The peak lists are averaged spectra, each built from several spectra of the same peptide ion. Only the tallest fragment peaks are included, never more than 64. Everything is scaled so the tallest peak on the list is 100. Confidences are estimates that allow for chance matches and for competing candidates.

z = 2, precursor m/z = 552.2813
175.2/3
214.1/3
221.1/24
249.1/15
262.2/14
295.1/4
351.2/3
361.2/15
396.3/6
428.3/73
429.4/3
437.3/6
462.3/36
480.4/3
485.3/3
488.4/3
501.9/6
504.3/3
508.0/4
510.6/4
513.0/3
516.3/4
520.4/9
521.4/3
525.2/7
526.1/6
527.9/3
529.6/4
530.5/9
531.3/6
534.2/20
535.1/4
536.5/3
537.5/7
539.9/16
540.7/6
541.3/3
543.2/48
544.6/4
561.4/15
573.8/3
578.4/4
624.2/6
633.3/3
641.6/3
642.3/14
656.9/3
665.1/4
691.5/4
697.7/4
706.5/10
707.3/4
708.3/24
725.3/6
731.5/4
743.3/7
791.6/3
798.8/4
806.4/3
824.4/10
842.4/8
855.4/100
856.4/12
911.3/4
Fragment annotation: y1 = 175.2, a2 = 221.1, b2 = 249.1, y2 = 262.2, y3 = 361.2, b3 = 396.3, y7 2+ = 428.3, y4 = 462.3, b4-H2O = 525.2, y5 = 561.4, b5-H2O = 624.2, b5 = 642.3, y6 = 708.3, b6-H2O = 725.3, b6 = 743.3, b7-H2O = 824.4, b7 = 842.4, y7 = 855.4, y7 13C = 856.4
Assignment: TFFM[Oxidation]VTVSR (secure, 99%)
Modifications: oxidation on M4
Chemical formula: C50H78N12O14S
Calculated monoisotopic mass: 1102.5481 Da
Explained intensity: 60%
Bond coverage: 7 of 8
Protein: UPF0744 protein C106.03 (SPBC106.03, Q9URV8)
Location: 321-329
Species: Schizosaccharomyces pombe
Residues the ladder does not order: T1-F2

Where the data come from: The sample was taken from Schizosaccharomyces pombe. Fragmented by CID. Fragment m/z values are accurate only to about 0.5.